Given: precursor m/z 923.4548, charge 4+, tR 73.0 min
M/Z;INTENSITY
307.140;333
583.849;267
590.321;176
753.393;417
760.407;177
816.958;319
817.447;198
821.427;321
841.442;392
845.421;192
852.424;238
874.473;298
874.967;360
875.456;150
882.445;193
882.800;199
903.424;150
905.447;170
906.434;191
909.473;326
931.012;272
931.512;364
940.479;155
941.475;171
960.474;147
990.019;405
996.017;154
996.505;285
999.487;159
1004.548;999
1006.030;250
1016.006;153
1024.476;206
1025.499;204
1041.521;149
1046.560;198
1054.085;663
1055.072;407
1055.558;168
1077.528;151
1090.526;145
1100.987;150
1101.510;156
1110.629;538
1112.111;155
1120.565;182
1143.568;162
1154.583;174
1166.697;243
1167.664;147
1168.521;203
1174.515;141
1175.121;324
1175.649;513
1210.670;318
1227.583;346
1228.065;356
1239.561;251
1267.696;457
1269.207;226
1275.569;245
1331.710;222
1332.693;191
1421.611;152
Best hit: GGGYESEDAYQNAELVFLDIHNIHVMRESLRK (highly likely, 90%)
PTMs: none; Elemental formula: C161H248N46O52S; Matched intensity: 31%; Bonds covered: 10 of 31; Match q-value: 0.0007; Protein match: Phosphatidylinositol-3,5-bisphosphate 3-phosphatase MTMR2 (Mtmr2, Q9Z2D1); Protein positions: 334-365; Protein's organism: Mus musculus; Measured neutral mass: 3689.790 Da
Annotation:
760.407,y12++
816.958,y13++
874.473,y14++
931.012,y15++
1004.548,y16++
1054.085,y17++
1110.629,y18++
1210.670,y20++
1267.696,y21++
1331.710,y22++
996.017,y16-NH3++
874.967,y14++ iso1
931.512,y15++ iso1

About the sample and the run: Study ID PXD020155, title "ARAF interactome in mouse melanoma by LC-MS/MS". Sample species: Mus musculus. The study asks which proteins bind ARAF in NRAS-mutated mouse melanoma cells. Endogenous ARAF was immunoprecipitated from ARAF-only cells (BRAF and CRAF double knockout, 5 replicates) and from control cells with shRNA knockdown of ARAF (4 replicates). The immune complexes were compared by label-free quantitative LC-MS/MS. Sample details: strain: NRAS-mutated mouse melanoma cells; material: cultured melanoma cells; medium: HAM F-12 with 10% fetal bovine serum; extract: anti-ARAF immunoprecipitation, on-bead tryptic digest. Protein cleavage by trypsin. Acquired on Q Exactive HF-X with HCD.